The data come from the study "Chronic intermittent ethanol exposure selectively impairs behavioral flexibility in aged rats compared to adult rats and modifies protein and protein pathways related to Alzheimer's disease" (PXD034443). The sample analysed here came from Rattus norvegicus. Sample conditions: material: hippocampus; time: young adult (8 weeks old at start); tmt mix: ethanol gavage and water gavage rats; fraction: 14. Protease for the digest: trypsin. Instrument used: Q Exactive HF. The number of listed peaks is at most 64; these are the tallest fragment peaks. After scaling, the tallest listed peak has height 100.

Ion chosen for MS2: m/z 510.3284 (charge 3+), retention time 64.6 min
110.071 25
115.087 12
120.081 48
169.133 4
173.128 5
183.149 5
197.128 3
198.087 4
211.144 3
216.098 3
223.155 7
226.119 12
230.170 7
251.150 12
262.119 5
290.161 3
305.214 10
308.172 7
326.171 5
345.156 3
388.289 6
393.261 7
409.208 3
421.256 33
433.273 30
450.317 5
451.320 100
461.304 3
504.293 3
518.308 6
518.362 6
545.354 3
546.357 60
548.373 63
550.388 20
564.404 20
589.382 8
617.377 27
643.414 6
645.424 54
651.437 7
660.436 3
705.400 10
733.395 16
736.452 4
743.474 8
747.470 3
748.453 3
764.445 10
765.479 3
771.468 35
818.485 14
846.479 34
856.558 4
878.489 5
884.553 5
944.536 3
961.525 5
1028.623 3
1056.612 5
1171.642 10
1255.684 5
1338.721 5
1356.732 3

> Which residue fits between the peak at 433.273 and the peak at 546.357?
The distance between the peaks is 113.084, which fits the residue mass of leucine or isoleucine (L/I), 113.084.

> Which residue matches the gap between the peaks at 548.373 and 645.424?
Here the gap is 97.051, a match for proline (P) with its residue mass of 97.053.

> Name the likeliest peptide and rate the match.
- [TMTpro]-QLPQLPPK[TMTpro] - near certain, 99%

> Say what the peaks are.
183.149	LP-CO internal
211.144	LP internal
226.119	PQ internal
305.214	cleaved tag
433.273	b(1)+
451.320	y(1)+
518.362	a(2)+
546.357	b(2)+
548.373	y(2)+
643.414	b(3)+
645.424	y(3)+
743.474	a(4)+
771.468	b(4)+
856.558	a(5)+
884.553	b(5)+

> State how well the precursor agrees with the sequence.
The error is 0.0 ppm relative to the theoretical m/z of 510.3284.

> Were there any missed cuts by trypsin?
The peptide contains none.